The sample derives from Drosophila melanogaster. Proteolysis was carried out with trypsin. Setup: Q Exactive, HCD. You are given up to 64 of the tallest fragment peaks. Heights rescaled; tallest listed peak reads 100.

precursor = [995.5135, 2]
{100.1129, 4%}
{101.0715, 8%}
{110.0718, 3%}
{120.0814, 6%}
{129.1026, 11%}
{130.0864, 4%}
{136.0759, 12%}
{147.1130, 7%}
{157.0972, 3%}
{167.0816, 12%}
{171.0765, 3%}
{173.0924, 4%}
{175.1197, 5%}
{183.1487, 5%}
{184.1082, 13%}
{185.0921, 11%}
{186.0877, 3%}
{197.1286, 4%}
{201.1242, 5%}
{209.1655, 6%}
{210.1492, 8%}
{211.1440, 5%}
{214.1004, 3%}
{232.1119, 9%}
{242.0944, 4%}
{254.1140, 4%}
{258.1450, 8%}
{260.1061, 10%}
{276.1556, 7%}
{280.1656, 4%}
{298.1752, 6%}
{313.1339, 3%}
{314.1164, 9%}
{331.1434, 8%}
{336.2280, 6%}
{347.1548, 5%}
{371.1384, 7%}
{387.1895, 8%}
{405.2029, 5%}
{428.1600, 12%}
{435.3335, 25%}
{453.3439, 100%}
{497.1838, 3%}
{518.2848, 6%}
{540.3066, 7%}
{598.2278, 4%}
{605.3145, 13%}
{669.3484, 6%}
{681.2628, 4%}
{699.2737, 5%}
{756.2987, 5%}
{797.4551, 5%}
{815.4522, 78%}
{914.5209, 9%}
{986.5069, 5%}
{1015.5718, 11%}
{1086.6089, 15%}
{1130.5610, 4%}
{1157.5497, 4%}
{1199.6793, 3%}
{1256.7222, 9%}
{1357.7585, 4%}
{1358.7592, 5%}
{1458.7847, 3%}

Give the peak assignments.
101.0715: a1; 129.1026: y1-H2O; 130.0864: y1-NH3; 147.1130: y1; 173.0924: int(AT); 183.1487: int(PL-CO); 186.0877: int(AGG); 197.1286: int(VP); 201.1242: int(TV); 211.1440: int(PL); 232.1119: a2; 242.0944: b2-H2O; 258.1450: y2-H2O; 260.1061: b2; 276.1556: y2; 280.1656: int(TVP-H2O); 298.1752: int(TVP); 313.1339: b3-H2O; 314.1164: b3-NH3; 331.1434: b3; 347.1548: int(GSTT); 371.1384: b4-NH3; 387.1895: y3-H2O; 405.2029: y3; 428.1600: b5-NH3; 518.2848: y4; 540.3066: int(PLSLE); 605.3145: y5; 669.3484: int(PLSLEE); 815.4522: y7; 914.5209: y8; 986.5069: parent-H2O^2; 1015.5718: y9; 1086.6089: y10; 1157.5497: b13-H2O; 1199.6793: y11; 1256.7222: y12; 1357.7585: y13; 1358.7592: y13+i

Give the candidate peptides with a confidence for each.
{"QMAGGSTTGLATVPLSLEEK": "confident, 99%"}

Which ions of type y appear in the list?
y1, y2, y3, y4, y5, y7, y8, y9, y10, y11, y12 and y13.

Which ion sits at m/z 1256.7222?
The peak at m/z 1256.7222 is assigned to y12, which represents the last 12 residues (GLATVPLSLEEK), charge 1+.

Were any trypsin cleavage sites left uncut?
Missed sites: 0.

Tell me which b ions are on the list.
b2 and b3.